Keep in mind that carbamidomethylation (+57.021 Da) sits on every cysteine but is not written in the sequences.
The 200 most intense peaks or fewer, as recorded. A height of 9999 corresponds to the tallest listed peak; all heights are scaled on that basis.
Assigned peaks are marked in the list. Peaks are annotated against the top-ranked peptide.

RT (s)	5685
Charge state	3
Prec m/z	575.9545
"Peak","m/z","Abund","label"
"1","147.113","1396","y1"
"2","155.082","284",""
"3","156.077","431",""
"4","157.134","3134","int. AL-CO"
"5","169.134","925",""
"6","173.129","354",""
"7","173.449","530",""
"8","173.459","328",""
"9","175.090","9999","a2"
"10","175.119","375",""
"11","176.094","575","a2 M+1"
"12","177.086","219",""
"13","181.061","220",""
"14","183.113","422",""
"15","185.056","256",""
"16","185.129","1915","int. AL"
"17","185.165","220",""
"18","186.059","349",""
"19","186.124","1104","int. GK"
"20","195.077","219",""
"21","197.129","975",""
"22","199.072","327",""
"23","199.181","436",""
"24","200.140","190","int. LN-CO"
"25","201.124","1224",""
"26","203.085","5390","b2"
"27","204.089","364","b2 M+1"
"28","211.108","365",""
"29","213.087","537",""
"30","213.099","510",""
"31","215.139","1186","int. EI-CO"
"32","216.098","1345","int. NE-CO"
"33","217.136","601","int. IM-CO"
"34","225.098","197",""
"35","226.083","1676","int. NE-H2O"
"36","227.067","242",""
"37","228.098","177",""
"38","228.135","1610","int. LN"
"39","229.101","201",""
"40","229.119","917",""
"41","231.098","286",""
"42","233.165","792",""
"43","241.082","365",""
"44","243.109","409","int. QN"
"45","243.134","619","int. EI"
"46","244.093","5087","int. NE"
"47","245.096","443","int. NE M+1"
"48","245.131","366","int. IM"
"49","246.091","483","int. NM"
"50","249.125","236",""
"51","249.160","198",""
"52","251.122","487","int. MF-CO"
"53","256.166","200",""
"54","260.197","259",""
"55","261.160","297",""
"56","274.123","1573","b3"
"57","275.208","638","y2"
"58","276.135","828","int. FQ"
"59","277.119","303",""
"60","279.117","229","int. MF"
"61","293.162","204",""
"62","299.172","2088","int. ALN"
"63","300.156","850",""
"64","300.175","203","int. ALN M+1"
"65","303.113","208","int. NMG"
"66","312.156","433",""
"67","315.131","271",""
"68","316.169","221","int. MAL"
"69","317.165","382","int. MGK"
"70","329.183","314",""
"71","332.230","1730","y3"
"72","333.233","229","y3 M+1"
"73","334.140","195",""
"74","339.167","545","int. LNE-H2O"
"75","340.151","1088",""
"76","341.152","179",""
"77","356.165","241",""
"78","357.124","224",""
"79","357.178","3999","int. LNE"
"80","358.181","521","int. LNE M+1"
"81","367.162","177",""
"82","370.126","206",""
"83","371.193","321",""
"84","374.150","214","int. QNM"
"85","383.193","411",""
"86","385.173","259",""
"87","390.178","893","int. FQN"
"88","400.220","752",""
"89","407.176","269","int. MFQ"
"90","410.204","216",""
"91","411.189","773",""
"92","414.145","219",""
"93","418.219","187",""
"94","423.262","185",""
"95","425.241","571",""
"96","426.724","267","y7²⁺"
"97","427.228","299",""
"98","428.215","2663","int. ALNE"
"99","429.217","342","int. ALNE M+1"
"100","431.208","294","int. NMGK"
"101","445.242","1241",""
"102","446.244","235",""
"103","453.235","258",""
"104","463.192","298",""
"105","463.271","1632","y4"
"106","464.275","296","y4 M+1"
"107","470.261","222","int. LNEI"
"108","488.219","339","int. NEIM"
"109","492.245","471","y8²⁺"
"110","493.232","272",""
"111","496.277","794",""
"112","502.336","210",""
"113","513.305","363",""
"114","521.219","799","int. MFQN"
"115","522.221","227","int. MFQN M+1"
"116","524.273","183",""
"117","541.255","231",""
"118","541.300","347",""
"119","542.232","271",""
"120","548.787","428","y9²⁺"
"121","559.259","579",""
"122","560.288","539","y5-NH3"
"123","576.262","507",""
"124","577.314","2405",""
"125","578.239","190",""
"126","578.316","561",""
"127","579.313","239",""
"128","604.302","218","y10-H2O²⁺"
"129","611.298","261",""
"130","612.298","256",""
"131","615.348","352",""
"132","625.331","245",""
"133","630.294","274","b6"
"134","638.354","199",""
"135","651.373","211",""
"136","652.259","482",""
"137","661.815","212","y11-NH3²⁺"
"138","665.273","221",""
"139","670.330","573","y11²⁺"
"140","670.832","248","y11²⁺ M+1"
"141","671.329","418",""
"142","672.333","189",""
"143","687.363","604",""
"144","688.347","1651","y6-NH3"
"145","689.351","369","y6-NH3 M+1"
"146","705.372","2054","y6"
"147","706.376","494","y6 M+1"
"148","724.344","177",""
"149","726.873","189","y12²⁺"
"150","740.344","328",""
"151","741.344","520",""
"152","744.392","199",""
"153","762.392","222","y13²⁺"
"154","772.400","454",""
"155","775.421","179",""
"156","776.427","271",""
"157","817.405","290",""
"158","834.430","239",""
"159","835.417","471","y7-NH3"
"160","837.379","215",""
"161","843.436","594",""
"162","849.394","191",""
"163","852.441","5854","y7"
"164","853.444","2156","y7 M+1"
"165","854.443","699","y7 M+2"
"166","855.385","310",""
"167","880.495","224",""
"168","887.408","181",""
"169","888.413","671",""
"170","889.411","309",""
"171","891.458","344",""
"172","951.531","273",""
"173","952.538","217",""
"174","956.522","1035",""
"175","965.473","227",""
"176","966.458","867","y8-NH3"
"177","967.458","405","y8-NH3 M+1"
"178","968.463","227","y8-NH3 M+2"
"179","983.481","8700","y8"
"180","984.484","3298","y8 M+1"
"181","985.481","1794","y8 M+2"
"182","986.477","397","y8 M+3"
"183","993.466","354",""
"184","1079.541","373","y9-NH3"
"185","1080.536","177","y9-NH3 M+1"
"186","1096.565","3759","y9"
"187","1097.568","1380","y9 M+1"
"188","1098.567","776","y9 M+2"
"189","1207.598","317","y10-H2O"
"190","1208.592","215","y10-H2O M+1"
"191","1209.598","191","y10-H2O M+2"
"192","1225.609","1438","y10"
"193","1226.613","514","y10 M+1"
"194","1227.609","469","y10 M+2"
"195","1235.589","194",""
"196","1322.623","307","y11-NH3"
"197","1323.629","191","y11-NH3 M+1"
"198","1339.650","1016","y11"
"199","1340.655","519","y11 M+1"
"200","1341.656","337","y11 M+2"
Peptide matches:
1) AMALNEIMFQNMGKK [very high, 99%]
Calculated monoisotopic mass: 1724.8412 Da | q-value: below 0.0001 | Observed mass: 1724.842 Da | Order not fixed by the main ion series: A1-M2, Q10-N11
Probable second peptide in the scan: FLFEGLPGSGK (2+, m/z 576.31): b2 261.160, y5 445.242, y7 615.348, y8 744.392, y9 891.458

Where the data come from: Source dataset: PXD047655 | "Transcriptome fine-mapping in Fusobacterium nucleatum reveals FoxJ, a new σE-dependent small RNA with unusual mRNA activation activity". This one is from Fusobacterium nucleatum subsp. nucleatum ATCC 23726. Recorded for this sample: strain: ATCC 23726; material: cells; genome: NZ_CP028109.1. The protease used was trypsin. These are HCD spectra acquired on Orbitrap Fusion.